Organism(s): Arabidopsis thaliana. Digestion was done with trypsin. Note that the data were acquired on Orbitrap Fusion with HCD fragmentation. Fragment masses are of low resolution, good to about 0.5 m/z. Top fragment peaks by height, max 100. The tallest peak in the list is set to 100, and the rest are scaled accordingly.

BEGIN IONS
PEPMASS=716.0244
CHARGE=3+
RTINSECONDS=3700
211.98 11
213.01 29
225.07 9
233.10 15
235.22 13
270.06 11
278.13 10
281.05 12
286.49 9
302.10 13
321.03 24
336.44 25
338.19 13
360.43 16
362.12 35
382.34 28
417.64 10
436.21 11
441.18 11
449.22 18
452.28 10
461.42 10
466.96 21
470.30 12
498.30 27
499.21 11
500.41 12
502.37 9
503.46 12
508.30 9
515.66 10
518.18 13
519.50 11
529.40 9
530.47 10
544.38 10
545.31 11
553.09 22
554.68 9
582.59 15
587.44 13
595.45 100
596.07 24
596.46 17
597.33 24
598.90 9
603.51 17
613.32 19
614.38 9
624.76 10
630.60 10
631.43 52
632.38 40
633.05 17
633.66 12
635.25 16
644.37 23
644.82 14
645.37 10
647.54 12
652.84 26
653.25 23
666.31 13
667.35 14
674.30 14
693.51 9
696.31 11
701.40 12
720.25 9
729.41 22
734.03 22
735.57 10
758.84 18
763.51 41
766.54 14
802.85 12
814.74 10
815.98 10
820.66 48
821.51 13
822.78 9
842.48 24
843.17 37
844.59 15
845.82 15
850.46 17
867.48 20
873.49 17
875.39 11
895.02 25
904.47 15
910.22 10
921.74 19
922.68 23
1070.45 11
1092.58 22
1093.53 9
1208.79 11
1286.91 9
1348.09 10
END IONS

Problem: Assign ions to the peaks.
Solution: 498.30 is y4 | 595.45 is y5 +P | 763.51 is y7 +PA | 820.66 is y8 +G | 1092.58 is y11 +GNT | 652.84 is y13++ +PD | 843.17 is y17++ | 362.12 is b3 +TPY | 631.43 is b6 +VGI | 842.48 is b8 +PN | 904.47 is y9-NH3 | 613.32 is b12++ or b6-H2O | 499.21 is y4 M+1 | 821.51 is y8 M+1 | 1093.53 is y11 M+1

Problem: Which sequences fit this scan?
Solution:
1. TPYVGIPNPDGNTGPAPGFFK 99%

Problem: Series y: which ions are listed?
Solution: y4, y5, y7, y8, y11, y13 and y17.

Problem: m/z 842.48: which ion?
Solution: At m/z 842.48: b8, corresponding to the first 8 residues (TPYVGIPN), charge 1+.